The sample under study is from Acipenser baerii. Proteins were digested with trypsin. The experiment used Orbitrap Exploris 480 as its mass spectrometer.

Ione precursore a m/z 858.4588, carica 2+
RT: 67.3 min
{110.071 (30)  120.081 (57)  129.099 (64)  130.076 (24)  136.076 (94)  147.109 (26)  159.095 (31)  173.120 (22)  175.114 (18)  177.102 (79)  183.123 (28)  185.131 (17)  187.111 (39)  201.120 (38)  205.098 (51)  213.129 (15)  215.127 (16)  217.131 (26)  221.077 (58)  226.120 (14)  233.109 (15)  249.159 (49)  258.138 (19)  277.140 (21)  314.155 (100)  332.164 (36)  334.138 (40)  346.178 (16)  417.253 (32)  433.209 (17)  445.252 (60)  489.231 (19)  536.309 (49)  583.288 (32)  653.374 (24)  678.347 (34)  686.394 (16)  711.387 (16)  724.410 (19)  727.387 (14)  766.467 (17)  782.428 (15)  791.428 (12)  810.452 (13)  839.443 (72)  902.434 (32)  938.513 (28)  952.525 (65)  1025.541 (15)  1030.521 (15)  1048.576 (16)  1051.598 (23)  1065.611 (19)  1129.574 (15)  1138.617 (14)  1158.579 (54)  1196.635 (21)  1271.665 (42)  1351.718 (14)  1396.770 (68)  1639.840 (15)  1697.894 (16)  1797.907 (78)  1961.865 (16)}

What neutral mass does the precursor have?
Mass (neutral) 1714.903 Da, computed as (m/z − 1.00728) × 2.

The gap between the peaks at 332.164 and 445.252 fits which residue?
Observed 113.088, residue mass 113.084, matched to leucine or isoleucine (L/I).

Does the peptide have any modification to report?
Negative.

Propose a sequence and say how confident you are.
VTMIIGAKPWLADVSD
Certainty: 99%

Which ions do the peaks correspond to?
ion	m/z
b3-H2O	314.155
b13	1396.770
b4	445.252
y2	221.077
y11	1158.579
y12	1271.665
b3	332.164
a4	417.253
y8	902.434
int PWLAD	583.288
int TMI	346.178
b7	686.394
y9	1030.521

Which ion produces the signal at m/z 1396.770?
The ion observed at m/z 1396.770 is b13. It represents the first 13 residues (VTMIIGAKPWLAD), charge 1+.

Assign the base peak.
The peak at m/z 314.155 is b3-H2O: the first 3 residues (VTM), charge 1+ after loss of water.

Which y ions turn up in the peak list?
y2, y8, y9, y11 and y12.